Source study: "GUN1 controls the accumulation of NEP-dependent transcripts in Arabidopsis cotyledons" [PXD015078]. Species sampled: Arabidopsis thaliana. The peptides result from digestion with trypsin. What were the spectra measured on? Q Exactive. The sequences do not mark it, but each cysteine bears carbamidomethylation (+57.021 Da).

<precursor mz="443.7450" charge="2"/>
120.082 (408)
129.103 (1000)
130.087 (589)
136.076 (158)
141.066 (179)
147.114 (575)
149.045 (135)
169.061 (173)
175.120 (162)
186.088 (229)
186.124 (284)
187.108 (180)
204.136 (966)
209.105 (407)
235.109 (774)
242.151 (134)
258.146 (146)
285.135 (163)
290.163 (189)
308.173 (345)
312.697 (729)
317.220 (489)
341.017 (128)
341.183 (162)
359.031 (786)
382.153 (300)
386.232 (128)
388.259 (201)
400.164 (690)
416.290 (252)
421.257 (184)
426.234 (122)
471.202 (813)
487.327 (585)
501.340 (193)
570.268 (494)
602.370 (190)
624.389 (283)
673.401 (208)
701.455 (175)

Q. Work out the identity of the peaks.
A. 129.103: y1-H2O, 204.136: y2, 471.202: b4, 235.109: a2, 312.697: y6++, 400.164: b3, 130.087: y1-NH3, 487.327: y5, 147.114: y1, 570.268: b5, 317.220: y3, 120.082: imm F, 209.105: internal HA, 308.173: internal HAV, 382.153: b3-H2O, 186.124: y2-H2O, 624.389: y6, 416.290: y4, 421.257: internal HAVI, 187.108: y2-NH3, 285.135: internal FH, 386.232: y7++

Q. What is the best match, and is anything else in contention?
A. DFHAVIGK
Confidence: confident

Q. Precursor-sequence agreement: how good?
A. Expected m/z 443.7427; deviation +5.2 ppm.